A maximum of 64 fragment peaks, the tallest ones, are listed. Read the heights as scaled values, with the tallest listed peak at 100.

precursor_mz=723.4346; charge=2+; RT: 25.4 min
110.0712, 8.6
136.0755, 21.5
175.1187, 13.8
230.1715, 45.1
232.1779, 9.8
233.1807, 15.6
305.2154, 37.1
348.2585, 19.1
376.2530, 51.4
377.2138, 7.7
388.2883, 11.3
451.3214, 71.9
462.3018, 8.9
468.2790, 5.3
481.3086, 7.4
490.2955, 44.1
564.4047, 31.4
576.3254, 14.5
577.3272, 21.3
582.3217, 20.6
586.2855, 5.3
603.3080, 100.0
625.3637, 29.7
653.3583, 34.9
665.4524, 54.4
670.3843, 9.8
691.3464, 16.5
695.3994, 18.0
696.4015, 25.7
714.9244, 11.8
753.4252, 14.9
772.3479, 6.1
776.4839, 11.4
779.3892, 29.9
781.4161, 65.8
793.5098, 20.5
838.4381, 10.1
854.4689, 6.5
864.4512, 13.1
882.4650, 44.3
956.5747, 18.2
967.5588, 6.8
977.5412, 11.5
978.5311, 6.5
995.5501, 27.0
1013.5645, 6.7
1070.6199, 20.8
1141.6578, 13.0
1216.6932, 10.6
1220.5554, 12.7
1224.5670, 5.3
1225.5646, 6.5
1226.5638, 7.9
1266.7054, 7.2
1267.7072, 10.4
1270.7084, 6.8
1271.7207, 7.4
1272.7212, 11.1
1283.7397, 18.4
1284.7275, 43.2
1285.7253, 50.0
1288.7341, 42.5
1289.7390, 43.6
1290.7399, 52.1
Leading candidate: [TMTpro]-ANYQTLK[TMTpro], 99%
Elemental formula: C53[13C]14H110N12[15N]4O18
Monoisotopic mass: 1444.8535 Da
Intensity explained: 47%
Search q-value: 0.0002
Order not fixed by the main ion series: none
Matched peaks: y1+ at 451.3214; b4+ at 781.4161; y3+ at 665.4524; b1+ at 376.2530; b5+ at 882.4650; b2+ at 490.2955; tag ion at 305.2154; b3+ at 653.3583; y2+ at 564.4047; a3+ at 625.3637; b6+ at 995.5501; Y immonium at 136.0755; y6+ at 1070.6199; y4+ at 793.5098; a1+ at 348.2585; y5+ at 956.5747; a4+ at 753.4252; b5-H2O+ at 864.4512; prec-NH3++ at 714.9244; b6-H2O+ at 977.5412; y4-NH3+ at 776.4839; a2+ at 462.3018; a6+ at 967.5588; a5+ at 854.4689; b6-NH3+ at 978.5311

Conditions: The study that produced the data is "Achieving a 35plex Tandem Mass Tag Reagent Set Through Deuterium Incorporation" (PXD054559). Sample: Homo sapiens. For digestion, trypsin was used. Precursors were fragmented using HCD.